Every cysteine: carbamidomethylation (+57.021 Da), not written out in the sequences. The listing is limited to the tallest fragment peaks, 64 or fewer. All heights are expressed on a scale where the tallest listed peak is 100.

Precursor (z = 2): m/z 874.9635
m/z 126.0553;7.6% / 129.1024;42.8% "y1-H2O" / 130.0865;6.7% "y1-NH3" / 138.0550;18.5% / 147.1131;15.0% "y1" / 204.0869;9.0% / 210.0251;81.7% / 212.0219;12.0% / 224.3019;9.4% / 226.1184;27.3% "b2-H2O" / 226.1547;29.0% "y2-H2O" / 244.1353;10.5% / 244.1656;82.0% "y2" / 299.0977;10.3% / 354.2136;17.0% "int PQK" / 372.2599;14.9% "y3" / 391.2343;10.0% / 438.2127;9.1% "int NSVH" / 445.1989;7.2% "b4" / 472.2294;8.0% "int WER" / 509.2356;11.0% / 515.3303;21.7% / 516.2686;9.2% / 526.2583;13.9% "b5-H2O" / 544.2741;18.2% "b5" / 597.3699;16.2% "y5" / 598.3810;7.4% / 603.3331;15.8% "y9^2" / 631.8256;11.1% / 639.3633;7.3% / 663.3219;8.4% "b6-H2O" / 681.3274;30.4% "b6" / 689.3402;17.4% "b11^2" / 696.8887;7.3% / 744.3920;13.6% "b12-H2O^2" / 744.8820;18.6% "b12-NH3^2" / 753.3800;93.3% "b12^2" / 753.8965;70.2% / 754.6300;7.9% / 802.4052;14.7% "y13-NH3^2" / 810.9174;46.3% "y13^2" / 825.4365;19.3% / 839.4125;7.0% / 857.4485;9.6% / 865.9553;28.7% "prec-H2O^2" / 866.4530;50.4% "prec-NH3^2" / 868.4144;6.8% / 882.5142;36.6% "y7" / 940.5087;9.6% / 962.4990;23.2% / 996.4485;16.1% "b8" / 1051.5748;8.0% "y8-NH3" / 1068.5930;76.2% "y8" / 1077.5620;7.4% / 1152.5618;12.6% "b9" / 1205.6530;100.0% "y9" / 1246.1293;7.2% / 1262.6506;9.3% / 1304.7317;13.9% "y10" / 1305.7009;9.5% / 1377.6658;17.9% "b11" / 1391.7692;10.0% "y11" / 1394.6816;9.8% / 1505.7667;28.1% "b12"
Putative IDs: {"KDNSVHWERPQKPK": 0.99}
Backbone bonds with an ion: 11 of 13; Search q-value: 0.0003; From protein: Alpha-2-macroglobulin (A2M, P01023); Protein positions: 1177-1190; Organism: Homo sapiens; Order taken from the database: D2-N3, P10-Q11

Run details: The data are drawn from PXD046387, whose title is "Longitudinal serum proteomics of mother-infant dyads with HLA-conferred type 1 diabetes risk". The sample comes from Homo sapiens. Experimental condition: material: cord blood serum; clinical group: HLA-conferred type 1 diabetes risk; time: birth. The digestion used trypsin. Acquisition: HCD on Q Exactive HF.